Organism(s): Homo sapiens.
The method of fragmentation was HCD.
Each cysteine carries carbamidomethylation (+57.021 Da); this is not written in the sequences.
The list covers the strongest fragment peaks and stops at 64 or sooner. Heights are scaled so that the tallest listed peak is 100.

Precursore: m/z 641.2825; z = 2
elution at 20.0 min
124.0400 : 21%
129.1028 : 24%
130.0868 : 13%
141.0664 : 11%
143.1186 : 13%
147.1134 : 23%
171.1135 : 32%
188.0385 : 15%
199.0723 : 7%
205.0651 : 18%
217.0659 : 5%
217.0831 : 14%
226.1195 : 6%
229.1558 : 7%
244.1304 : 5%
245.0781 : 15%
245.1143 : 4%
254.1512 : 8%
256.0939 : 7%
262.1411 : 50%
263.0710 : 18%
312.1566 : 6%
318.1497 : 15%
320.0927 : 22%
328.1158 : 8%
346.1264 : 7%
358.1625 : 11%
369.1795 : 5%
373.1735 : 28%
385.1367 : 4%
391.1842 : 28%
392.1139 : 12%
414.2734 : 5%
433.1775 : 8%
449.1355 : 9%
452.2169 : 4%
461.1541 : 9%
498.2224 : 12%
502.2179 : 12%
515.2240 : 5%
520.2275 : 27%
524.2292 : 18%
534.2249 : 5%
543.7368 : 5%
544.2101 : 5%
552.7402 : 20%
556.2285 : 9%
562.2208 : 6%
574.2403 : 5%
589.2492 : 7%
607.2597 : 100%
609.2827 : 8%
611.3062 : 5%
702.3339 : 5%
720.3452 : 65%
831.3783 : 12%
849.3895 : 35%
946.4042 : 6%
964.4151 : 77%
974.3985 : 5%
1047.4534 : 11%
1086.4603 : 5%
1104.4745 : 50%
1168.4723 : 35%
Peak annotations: 147.1134 [y1 +K], 262.1411 [y2 +D], 391.1842 [y3 +E], 520.2275 [y4 +E], 607.2597 [y5 +S], 720.3452 [y6 +L], 849.3895 [y7 +E], 964.4151 [y8 +D], 556.2285 [y9++ +M[Oxidation]], 1168.4723 [y10 +G], 171.1135 [b2 +LG], 318.1497 [b3 +M[Oxidation]], 433.1775 [b4 +D], 562.2208 [b5 +E], 129.1028 [y1-H2O], 130.0868 [y1-NH3], 244.1304 [y2-H2O], 245.1143 [y2-NH3], 373.1735 [y3-H2O], 502.2179 [y4-H2O], 589.2492 [y5-H2O], 702.3339 [y6-H2O], 831.3783 [y7-H2O], 946.4042 [y8-H2O], 1047.4534 [y9-CH4SO], 524.2292 [y9-CH4SO++], 1104.4745 [y10-CH4SO], 254.1512 [b3-CH4SO], 369.1795 [b4-CH4SO], 498.2224 [b5-CH4SO], 544.2101 [b5-H2O], 611.3062 [b6-CH4SO], 143.1186 [a2], 534.2249 [a5], 609.2827 [precursor-CH4SO++], 199.0723 [internal SE-H2O], 205.0651 [internal GM[Oxidation]], 217.0831 [internal SE], 245.0781 [internal DE], 263.0710 [internal M[Oxidation]D], 320.0927 [internal GM[Oxidation]D], 328.1158 [internal SEE-H2O], 346.1264 [internal SEE], 358.1625 [internal DEL], 392.1139 [internal M[Oxidation]DE], 449.1355 [internal GM[Oxidation]DE], 461.1541 [internal SEED]
Proposed sequence: LGM[Oxidation]DELSEEDK
Estimated probability: 99%
Modifications: oxidation on M3 | Formula: C51H84N12O24S | Backbone bonds with an ion: 10 of 10 | Protein's organism: Homo sapiens | Measured neutral mass: 1280.550 Da | Order not fixed by the main ion series: none